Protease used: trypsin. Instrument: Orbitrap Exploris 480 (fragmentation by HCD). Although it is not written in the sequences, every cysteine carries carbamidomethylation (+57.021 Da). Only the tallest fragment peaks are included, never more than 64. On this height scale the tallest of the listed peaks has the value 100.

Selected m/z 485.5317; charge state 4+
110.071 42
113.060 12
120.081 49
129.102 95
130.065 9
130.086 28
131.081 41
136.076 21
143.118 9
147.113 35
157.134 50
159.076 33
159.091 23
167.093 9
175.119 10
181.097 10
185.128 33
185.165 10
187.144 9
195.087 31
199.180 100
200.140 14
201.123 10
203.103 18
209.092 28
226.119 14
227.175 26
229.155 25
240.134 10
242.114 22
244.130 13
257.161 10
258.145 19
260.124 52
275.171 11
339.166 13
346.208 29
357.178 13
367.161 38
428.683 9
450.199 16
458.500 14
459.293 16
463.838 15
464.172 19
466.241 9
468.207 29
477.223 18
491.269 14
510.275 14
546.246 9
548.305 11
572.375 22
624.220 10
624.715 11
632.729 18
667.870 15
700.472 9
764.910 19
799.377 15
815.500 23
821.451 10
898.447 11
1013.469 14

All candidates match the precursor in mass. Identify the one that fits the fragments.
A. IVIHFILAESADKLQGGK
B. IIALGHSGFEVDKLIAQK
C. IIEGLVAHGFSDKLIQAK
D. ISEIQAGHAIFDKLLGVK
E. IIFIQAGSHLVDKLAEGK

IIALGHSGFEVDKLIAQK, listed as B. Count of matched b and y ions: 2 for A, 13 for B, 7 for C, 2 for D and 3 for E.

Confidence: almost certain, 99%
Matched peaks: H immonium at 110.071, F immonium at 120.081, y1-H2O at 129.102, y1-NH3 at 130.086, y1 at 147.113, a2 at 199.180, b2 at 227.175, y2-H2O at 257.161, y2-NH3 at 258.145, y2 at 275.171, y3 at 346.208, y4 at 459.293, y13+++ at 491.269, y14+++ at 510.275, y5 at 572.375, y12++ at 667.870, y6 at 700.472, y14++ at 764.910, y7 at 815.500, y15++ at 821.451